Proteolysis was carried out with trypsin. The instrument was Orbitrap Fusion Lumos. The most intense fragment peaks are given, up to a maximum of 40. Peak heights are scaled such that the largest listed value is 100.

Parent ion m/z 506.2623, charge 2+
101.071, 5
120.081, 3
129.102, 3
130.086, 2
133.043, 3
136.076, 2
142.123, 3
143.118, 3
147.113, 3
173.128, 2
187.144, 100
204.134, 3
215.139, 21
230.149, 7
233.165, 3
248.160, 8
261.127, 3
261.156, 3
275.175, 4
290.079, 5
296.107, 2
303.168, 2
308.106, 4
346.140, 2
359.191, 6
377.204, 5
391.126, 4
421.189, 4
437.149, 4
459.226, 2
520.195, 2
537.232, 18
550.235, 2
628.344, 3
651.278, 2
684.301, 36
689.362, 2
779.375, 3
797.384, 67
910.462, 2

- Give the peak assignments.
  F immonium = 120.081 | y1-H2O = 129.102 | y1-NH3 = 130.086 | C(cam) immonium = 133.043 | y1 = 147.113 | a2 = 187.144 | b2 = 215.139 | y2-H2O = 230.149 | y2 = 248.160 | int(C[Carbamidomethyl]E) = 290.079 | int(FC[Carbamidomethyl]) = 308.106 | y3-H2O = 359.191 | y3 = 377.204 | int(C[Carbamidomethyl]ET) = 391.126 | int(IFC[Carbamidomethyl]) = 421.189 | int(FC[Carbamidomethyl]E) = 437.149 | y4 = 537.232 | int(IFC[Carbamidomethyl]E) = 550.235 | y5 = 684.301 | y6-H2O = 779.375 | y6 = 797.384 | y7 = 910.462

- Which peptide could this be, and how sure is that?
  TIIFC[Carbamidomethyl]ETK
Assignment confidence: secure, 99%